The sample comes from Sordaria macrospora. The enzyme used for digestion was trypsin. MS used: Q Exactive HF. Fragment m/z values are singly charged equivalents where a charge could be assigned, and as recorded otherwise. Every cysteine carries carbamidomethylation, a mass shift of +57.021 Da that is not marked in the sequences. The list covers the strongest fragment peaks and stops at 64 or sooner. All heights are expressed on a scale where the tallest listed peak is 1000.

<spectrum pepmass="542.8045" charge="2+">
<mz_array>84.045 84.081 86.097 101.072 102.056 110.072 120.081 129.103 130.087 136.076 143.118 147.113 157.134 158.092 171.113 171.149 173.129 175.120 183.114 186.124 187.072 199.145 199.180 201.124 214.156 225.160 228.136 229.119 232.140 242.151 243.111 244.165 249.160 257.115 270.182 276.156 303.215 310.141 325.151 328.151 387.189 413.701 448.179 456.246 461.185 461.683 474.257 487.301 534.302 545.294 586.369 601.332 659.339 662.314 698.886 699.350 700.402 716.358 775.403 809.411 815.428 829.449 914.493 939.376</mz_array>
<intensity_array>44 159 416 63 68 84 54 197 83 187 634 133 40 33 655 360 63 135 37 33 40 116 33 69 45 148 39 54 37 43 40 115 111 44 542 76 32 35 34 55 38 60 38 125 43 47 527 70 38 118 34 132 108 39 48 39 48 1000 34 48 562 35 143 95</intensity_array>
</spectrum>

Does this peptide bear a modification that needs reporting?
No, none.

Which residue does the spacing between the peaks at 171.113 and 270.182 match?
The step is 99.069; valine (V) has residue mass 99.068 and matches it.

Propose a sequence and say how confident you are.
#1 GIVVGNAPTEK (99%)

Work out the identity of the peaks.
y1 +K	147.113
y2 +E	276.156
y4 +PT	474.257
y5 +A	545.294
y6 +N	659.339
y7 +G	716.358
y8 +V	815.428
y9 +V	914.493
b2 +GI	171.113
b3 +V	270.182
y1-H2O	129.103
y1-NH3	130.087
y4-H2O	456.246
a2	143.118
int. VV-CO	171.149
int. VV	199.145
int. GNA	243.111
int. PTE-H2O	310.141
int. PTE	328.151
imm E-H2O	84.045
imm K-NH3	84.081
imm L/I	86.097
imm E	102.056

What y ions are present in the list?
y1, y2, y4, y5, y6, y7, y8 and y9.

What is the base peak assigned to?
mz=716.358; ion=y7; description=the last 7 residues (GNAPTEK), charge 1+

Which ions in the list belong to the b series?
b2 and b3.